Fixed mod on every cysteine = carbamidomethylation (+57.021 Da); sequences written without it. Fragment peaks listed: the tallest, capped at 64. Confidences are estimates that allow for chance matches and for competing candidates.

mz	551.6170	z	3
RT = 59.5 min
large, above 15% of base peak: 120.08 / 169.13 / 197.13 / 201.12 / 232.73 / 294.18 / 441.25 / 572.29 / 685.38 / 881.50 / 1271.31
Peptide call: DINNESVPVLMFFK
Match probability: 0.90
Formula: C76H117N17O22S; Theoretical neutral mass: 1651.8280 Da; Precursor error: +0.7 ppm; Intensity explained: 89%; Bonds covered: 5 of 13; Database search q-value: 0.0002; Protein's organism: Nezara viridula
Peak identities: 881.50 = y_7, 441.25 = y_3, 685.38 = y_5, 201.12 = a_2, 169.13 = int VP-28, 572.29 = y_4, 197.13 = int VP, 294.18 = y_2, 120.08 = F immonium

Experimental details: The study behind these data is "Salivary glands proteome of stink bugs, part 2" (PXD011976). Species sampled: Nezara viridula. Recorded for this sample: material: salivary glands; sex and stage: mature female; extract: soluble protein extract, trypsin digest. The proteins had been digested by trypsin. Acquired on Q Exactive Plus.